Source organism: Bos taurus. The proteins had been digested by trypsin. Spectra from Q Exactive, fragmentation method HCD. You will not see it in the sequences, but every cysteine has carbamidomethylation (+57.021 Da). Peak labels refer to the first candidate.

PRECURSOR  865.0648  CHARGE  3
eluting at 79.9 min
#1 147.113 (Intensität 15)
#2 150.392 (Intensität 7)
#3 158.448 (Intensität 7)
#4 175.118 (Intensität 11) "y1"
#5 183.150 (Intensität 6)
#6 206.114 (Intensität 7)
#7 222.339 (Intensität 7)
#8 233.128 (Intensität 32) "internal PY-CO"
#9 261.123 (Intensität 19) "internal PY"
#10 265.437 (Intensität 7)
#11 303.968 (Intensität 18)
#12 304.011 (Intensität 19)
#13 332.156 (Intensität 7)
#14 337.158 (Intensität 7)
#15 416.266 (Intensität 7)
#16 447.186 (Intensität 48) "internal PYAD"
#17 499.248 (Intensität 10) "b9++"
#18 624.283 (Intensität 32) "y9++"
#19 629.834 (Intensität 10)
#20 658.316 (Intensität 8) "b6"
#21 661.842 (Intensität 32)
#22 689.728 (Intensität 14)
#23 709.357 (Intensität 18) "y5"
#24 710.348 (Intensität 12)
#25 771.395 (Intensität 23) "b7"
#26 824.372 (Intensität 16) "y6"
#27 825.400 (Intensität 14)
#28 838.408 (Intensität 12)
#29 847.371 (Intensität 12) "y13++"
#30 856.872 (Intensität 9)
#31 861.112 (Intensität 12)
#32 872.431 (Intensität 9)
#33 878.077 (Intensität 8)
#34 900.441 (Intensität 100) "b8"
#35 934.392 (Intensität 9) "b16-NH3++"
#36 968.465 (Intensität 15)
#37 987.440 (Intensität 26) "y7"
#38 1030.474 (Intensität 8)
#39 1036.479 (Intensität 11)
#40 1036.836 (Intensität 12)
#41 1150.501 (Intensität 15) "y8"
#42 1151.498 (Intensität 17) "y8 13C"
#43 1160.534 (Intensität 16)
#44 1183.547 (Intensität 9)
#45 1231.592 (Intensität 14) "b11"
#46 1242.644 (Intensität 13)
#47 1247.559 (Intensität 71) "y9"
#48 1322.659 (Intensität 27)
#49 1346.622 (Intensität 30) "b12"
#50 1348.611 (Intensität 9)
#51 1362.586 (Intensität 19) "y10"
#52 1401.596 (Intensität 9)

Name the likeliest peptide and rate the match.
  DVRDTALEPYADPYYDYEIER (confident)

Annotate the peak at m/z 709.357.
m/z 709.357 is y5: the last 5 residues (YEIER), charge 1+.

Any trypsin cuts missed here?
Missed after R3; count 1.

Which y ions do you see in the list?
y1, y5, y6, y7, y8, y9, y10 and y13.